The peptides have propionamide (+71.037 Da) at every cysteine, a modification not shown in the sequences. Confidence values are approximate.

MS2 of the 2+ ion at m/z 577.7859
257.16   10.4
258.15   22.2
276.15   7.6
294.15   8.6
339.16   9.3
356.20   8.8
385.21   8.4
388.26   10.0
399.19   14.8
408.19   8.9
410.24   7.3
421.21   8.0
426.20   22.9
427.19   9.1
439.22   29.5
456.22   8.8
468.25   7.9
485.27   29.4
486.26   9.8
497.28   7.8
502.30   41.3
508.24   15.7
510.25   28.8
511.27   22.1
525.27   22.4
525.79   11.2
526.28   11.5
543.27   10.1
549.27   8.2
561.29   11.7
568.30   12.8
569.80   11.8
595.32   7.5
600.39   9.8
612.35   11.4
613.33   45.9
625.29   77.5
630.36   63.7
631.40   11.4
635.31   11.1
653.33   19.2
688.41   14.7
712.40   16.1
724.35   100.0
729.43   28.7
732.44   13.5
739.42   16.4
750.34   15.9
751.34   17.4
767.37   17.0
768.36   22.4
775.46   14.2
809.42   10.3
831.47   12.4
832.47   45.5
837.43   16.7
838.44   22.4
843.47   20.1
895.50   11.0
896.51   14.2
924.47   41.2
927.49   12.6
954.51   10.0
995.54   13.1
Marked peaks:
258.15  y2-H2O
276.15  y2
421.21  y3-H2O
439.22  y3
510.25  y4
625.29  y5
724.35  y6
837.43  y7
924.47  y8
Best candidate: ETSLVDAYEK, very strong
PTMs: none; Chemical formula: C50H79N11O20; Calculated monoisotopic mass: 1153.5503 Da; Intensity explained: 27%; Backbone bonds with an ion: 7 of 9; Protein match: Dihydropyrimidinase-related protein 5 (DPYSL5, Q9BPU6); Protein positions: 106-115; Observed mass: 1153.557 Da; Order not shown by the fragments: E1-T2, E9-K10

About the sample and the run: Organism of origin: Homo sapiens. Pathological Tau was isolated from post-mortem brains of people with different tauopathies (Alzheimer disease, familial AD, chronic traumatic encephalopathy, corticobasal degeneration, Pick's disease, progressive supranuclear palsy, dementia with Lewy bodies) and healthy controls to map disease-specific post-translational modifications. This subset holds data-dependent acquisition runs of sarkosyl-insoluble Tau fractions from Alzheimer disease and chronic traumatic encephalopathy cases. Conditions of this sample: material: cerebral cortex; clinical group: Alzheimer disease; extract: sarkosyl-insoluble fraction. Protein digestion was performed with trypsin. MS used: timsTOF Pro.